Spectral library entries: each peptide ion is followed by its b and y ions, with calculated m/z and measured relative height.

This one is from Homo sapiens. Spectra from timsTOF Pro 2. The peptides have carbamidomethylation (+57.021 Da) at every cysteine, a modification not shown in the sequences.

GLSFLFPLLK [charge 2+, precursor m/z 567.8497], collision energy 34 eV
m=258.145 h=11 (b3)
m=260.197 h=30 (y2)
m=373.281 h=16 (y3)
m=405.213 h=16 (b4)
m=470.334 h=30 (y4)
m=518.297 h=7 (b5)
m=617.402 h=100 (y5)
m=665.366 h=11 (b6)
m=730.486 h=83 (y6)
m=877.555 h=46 (y7)
m=964.587 h=56 (y8)
m=988.587 h=10 (b9)

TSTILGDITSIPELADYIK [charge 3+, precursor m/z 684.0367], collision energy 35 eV
m=474.755 h=95 (y8^2)
m=516.303 h=51 (b5)
m=538.287 h=71 (y4)
m=609.324 h=53 (y5)
m=688.351 h=56 (b7)
m=722.408 h=72 (y6)
m=801.435 h=18 (b8)
m=948.504 h=100 (y8)
m=1249.667 h=42 (y11)

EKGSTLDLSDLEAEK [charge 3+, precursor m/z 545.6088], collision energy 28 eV
m=308.669 h=30 (b6^2)
m=366.182 h=28 (b7^2)
m=396.193 h=27 (y7^2)
m=452.735 h=39 (y8^2)
m=476.235 h=27 (y4)
m=503.246 h=25 (b5)
m=580.296 h=37 (b11^2)
m=589.319 h=100 (y5)
m=616.330 h=14 (b6)
m=680.336 h=31 (b13^2)
m=704.346 h=21 (y6)
m=731.357 h=37 (b7)
m=744.857 h=43 (b14^2)
m=791.378 h=70 (y7)
m=844.441 h=22 (b8)
m=904.462 h=24 (y8)
m=1019.489 h=22 (y9)
m=1046.500 h=3 (b10)
m=1320.653 h=3 (y12)

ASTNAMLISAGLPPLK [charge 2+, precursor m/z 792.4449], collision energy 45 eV
m=357.250 h=36 (y3)
m=374.167 h=24 (b4)
m=445.204 h=27 (b5)
m=454.302 h=100 (y4)
m=567.386 h=16 (y5)
m=576.245 h=49 (b6)
m=624.408 h=30 (y6)
m=689.329 h=25 (b7)
m=695.445 h=19 (y7)
m=782.477 h=68 (y8)
m=802.413 h=13 (b8)
m=889.445 h=19 (b9)
m=895.561 h=85 (y9)
m=960.482 h=7 (b10)
m=1008.645 h=41 (y10)
m=1017.503 h=19 (b11)
m=1130.587 h=19 (b12)
m=1139.686 h=25 (y11)
m=1210.723 h=12 (y12)
m=1324.766 h=14 (y13)